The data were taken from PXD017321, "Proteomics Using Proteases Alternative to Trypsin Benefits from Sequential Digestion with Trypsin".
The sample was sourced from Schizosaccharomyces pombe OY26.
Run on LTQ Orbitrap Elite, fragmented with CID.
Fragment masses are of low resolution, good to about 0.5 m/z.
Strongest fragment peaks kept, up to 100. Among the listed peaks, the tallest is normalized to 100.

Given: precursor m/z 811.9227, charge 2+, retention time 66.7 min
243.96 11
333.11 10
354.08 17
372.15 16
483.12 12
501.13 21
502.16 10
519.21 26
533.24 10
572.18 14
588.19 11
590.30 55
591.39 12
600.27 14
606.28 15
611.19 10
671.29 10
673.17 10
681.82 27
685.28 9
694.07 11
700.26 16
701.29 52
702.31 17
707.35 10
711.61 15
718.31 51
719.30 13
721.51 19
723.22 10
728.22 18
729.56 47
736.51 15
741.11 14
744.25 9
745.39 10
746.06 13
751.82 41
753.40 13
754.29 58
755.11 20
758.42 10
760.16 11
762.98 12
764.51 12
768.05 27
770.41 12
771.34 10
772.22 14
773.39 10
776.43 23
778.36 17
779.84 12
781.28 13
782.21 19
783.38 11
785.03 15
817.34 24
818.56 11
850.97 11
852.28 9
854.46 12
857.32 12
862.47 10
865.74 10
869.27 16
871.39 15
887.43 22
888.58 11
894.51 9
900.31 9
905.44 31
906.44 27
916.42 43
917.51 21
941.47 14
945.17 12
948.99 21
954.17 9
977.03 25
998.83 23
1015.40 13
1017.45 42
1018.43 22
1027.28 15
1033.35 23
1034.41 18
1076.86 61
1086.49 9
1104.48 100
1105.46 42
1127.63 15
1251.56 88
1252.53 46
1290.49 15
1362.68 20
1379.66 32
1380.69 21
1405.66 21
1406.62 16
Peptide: DKQFSTVVQGSIDKA 0.99
PTMs: none
Molecular formula: C70H115N19O25
Share of listed intensity explained: 53%
Bond coverage: 12 of 14
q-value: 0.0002
From protein: Probable acetyl-coenzyme A synthetase (SPCC191.02c, P78773)
Protein positions: 61-75
Taxon: Schizosaccharomyces pombe
Order taken from the database: S11-I12, K14-A15
Fragment assignments:
ion	m/z
y3	333.11
y5	533.24
y6	590.30
y7	718.31
y8	817.34
y9	916.42
y10	1017.45
y11	1104.48
y12	1251.56
y13	1379.66
y14^2	754.29
b2	243.96
b3	372.15
b4	519.21
b5	606.28
b6	707.35
b8	905.44
b9	1033.35
b12	1290.49
b13	1405.66
y6-18	572.18
y7-18	700.26
y7-17	701.29
y11-18	1086.49
b3-18	354.08
b4-18	501.13
b5-18	588.19
b8-18	887.43
b9-18	1015.40
y6 13C	591.39
y7-17 13C	702.31
y7 13C	719.30
b8-18 13C	888.58
y9 13C	917.51
y10 13C	1018.43
b9 13C	1034.41
y11 13C	1105.46
y12 13C	1252.53
y13 13C	1380.69
b13 13C	1406.62